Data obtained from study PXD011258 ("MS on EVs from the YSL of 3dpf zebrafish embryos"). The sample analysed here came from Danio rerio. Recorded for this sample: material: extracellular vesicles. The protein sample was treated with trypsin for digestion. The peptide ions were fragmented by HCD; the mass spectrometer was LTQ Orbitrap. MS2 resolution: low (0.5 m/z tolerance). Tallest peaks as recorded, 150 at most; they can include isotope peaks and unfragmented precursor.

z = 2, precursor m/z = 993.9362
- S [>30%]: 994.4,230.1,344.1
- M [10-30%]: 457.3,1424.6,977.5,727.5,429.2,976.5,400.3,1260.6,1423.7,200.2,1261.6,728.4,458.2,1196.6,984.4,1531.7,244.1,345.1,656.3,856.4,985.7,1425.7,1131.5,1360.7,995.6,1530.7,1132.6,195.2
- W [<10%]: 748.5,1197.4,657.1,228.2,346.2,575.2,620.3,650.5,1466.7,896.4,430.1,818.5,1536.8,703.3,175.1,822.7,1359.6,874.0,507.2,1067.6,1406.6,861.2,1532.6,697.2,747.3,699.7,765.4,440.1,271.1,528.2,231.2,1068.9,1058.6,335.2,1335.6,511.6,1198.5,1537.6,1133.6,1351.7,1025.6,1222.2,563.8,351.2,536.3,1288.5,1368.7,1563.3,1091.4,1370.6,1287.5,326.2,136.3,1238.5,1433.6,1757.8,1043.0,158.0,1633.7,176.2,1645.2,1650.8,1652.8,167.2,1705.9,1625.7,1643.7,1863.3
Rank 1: TQNIYEM(diox)QEAGAQGVC(cam)R
ID confidence: probable, 90%
PTMs: dioxidation on M7 and carbamidomethylation on C16; Formula: C79H127N25O31S2; Calculated monoisotopic mass: 1985.8571 Da; Precursor mass error: +0.4 ppm; Cleavages seen: 10 of 16; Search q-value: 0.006; Order taken from the database: T1-Q2, M7-E9, G11-A12, Q13-V15
Ion assignments: 136.3 Imm-Y | 158.0 y1-NH3 | 175.1 y1 | 230.1 b2 | 326.2 b3-H2O | 335.2 y2 | 344.1 b3 | 429.2 a4 | 440.1 b4-NH3 | 457.3 b4 | 620.3 b5 | 747.3 y7 | 818.5 y8 | 1238.5 y11 | 1351.7 b12-NH3 | 1368.7 b12 | 1530.7 y13 | 1536.8 b14-NH3 | 1537.6 b14-NH3 iso1 | 1625.7 y14-H2O | 1643.7 y14 | 1652.8 b15 | 1757.8 y15